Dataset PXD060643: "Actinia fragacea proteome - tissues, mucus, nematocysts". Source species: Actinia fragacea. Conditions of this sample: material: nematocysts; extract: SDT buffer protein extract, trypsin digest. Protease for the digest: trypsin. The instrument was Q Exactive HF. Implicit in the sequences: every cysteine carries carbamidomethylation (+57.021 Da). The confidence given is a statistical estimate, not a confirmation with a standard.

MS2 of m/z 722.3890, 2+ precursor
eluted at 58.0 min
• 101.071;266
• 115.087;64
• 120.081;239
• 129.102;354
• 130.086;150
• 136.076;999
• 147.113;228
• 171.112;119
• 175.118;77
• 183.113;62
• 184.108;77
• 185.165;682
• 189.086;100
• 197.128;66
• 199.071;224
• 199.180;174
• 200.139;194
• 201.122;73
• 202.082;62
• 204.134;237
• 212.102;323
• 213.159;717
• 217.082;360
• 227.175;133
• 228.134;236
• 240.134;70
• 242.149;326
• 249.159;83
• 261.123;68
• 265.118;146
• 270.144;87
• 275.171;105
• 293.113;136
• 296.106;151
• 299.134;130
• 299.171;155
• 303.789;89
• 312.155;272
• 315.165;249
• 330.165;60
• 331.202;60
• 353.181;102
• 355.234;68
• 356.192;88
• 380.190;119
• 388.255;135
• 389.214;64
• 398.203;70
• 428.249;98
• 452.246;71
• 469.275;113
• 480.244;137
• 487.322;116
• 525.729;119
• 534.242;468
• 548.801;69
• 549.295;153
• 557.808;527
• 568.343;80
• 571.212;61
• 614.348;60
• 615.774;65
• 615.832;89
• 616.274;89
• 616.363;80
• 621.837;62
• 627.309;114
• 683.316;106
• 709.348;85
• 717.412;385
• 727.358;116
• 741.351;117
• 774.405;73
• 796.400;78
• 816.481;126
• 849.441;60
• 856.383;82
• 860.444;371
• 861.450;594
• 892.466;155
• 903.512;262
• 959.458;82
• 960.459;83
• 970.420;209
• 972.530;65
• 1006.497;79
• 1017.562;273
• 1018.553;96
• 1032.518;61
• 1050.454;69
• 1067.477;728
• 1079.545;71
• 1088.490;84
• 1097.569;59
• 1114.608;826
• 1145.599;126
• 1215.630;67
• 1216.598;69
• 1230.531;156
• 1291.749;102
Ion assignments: 101.071 is imm(Q) | 129.102 is y1-H2O | 130.086 is y1-NH3 | 147.113 is y1 | 189.086 is a2 | 199.071 is b2-H2O | 217.082 is b2 | 275.171 is y2 | 299.134 is int PNS | 312.155 is b3-H2O | 330.165 is b3 | 388.255 is y3 | 398.203 is int PNSV | 487.322 is y4 | 548.801 is y10-H2O 2+ | 549.295 is y10-NH3 2+ | 557.808 is y10 2+ | 614.348 is y11 2+ | 616.363 is y5 | 709.348 is b7-H2O | 717.412 is y6 | 727.358 is b7 | 816.481 is y7 | 903.512 is y8 | 1017.562 is y9 | 1114.608 is y10
First choice: DTLPNSVTEVLQK
How sure: near certain
Modifications: none
Calculated mass: 1442.7617 Da
Precursor error: +1.2 ppm
Bond coverage: 11 of 12
Probably co-isolated: VLYPNDNFFEGK [z=2] - 204.134 is y2 | 213.159 is b2 | 480.244 is y4 | 627.309 is y5 | 741.351 is y6 | 856.383 is y7 | 970.420 is y8 | 1067.477 is y9